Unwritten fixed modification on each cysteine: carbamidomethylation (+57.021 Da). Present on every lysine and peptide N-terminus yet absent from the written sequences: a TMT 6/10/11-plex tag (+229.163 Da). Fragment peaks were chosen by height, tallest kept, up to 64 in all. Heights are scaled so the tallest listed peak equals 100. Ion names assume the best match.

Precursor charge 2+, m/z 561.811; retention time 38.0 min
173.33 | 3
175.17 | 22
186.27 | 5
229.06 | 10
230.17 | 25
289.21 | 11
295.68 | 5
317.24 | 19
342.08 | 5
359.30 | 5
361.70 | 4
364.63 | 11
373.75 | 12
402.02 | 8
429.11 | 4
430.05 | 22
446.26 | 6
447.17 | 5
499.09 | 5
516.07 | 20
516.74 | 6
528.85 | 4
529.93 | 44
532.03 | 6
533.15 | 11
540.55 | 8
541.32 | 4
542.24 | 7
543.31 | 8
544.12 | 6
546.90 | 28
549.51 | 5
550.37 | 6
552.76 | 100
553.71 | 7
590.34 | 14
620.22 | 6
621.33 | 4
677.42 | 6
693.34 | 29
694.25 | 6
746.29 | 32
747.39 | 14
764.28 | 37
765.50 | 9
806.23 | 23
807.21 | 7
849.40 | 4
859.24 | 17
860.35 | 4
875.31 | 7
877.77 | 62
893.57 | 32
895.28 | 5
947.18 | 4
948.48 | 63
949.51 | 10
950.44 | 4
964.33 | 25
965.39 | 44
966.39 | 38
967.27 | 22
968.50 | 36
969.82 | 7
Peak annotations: 175.17 -> y1 | 229.06 -> y2-17 | 289.21 -> a1 | 317.24 -> b1 | 359.30 -> y3 | 430.05 -> b2 | 446.26 -> y4 | 533.15 -> y5 | 552.76 -> parent-18^2 | 590.34 -> b3 | 677.42 -> b4 | 693.34 -> y6 | 694.25 -> y6 13C | 746.29 -> b5-18 | 747.39 -> b5-18 13C | 764.28 -> b5 | 806.23 -> y7 | 807.21 -> y7 13C | 948.48 -> b7 | 949.51 -> b7 13C
Sequence: SICSSLAR, probability 99%
Molecular formula: C43[13C]4H84N13[15N]O15S
Calculated monoisotopic mass: 1121.6066 Da
Matched intensity: 43%
Cleavages seen: 6 of 7
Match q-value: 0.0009
Residues the ladder does not order: L6-A7

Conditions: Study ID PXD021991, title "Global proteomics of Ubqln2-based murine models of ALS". The study covers Homo sapiens and Mus musculus. Urea lysis, reduction/alkylation, methanol-chloroform precipitation, LysC/trypsin digestion, TMT10-plex labelling, basic-pH reversed-phase fractionation (12 fractions), nanoLC C18 with SPS-MS3 on an Orbitrap Fusion. Conditions of this sample: material: hippocampus; tmt channels: Ubqln2 knockout and wild type littermates mixed; method: TMT10-plex SPS-MS3, Orbitrap Fusion; fraction: 7. The peptides result from digestion with trypsin. The spectra were recorded with CID fragmentation. MS2 resolution: low (0.5 m/z tolerance).